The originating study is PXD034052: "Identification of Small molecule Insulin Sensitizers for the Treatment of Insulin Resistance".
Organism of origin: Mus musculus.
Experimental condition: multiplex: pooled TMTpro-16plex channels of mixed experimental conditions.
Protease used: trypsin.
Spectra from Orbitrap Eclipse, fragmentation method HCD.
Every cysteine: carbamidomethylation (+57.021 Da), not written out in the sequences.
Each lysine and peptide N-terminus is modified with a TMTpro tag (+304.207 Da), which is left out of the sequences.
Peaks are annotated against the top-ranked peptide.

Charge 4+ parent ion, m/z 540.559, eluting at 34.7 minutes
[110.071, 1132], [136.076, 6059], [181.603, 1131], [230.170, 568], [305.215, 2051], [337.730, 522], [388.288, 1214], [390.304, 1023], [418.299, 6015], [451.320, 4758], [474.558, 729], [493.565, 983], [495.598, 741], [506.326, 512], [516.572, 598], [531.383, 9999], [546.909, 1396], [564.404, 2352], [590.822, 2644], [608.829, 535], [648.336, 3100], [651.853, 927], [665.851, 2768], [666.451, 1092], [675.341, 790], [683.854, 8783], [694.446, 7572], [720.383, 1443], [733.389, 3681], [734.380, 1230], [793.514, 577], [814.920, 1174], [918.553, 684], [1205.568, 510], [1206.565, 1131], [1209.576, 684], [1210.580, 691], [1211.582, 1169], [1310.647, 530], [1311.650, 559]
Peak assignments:
110.071 immonium H
136.076 immonium Y
305.215 intact tag
390.304 a1
418.299 b1
451.320 y1
531.383 b2
564.404 y2
648.336 y8++
666.451 a3
675.341 y9-NH3++
683.854 y9++
694.446 b3
733.389 y10++
734.380 b10++
793.514 b4
814.920 y11++
Best match: LLYVADTNNHQIK, carrying a sodium ion in place of a proton (+21.982 Da) at an undetermined site (90%)
Species: Mus musculus
Observed mass: 2158.207 Da